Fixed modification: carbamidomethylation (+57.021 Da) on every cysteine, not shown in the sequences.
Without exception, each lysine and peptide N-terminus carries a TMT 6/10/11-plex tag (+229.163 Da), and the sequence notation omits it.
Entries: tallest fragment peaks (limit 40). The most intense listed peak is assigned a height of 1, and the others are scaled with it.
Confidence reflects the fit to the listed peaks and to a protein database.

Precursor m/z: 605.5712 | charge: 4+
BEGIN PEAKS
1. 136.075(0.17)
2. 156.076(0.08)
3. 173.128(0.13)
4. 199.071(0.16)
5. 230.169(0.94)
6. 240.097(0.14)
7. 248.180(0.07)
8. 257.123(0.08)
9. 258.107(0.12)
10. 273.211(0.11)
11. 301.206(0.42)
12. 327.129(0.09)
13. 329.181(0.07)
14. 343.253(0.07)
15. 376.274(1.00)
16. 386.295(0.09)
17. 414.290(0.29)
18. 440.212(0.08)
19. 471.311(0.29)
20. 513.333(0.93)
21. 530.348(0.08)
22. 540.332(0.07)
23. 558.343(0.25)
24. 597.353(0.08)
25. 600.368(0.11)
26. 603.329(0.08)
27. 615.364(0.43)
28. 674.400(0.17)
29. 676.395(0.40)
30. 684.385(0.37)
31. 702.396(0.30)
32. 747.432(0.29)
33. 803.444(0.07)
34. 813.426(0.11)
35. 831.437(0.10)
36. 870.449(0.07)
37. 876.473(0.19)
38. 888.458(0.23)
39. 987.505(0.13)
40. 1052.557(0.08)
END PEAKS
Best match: AIGSGSEGAQQSLQEAYHK, 99%
Elemental formula: C98[13C]8H169N27[15N]2O35
Mass error: +0.5 ppm
Cleavages seen: 13 of 18
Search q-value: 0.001
Precursor neutral mass: 2418.256 Da
Peak assignments:
  136.075 imm(Y)
  230.169 whole tag
  240.097 int QE-H2O
  257.123 int QQ
  258.107 int QE
  273.211 a1
  301.206 b1
  329.181 int QSL
  376.274 y1
  386.295 a2
  414.290 b2
  471.311 b3
  513.333 y2
  530.348 a4
  540.332 b4-H2O
  558.343 b4
  597.353 b5-H2O
  615.364 b5
  674.400 a6
  676.395 y3
  684.385 b6-H2O
  702.396 b6
  747.432 y4
  803.444 a7
  813.426 b7-H2O
  831.437 b7
  870.449 b8-H2O
  876.473 y5
  888.458 b8
  987.505 y6-NH3

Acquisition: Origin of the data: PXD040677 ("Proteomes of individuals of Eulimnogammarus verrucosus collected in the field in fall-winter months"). Sample details: organism: Eulimnogammarus verrucosus; material: whole body; setting: lake littoral, field collected. Digested with trypsin. The instrument was Q Exactive HF. Fragment peaks have been charge-reduced to 1+ wherever their charge could be determined.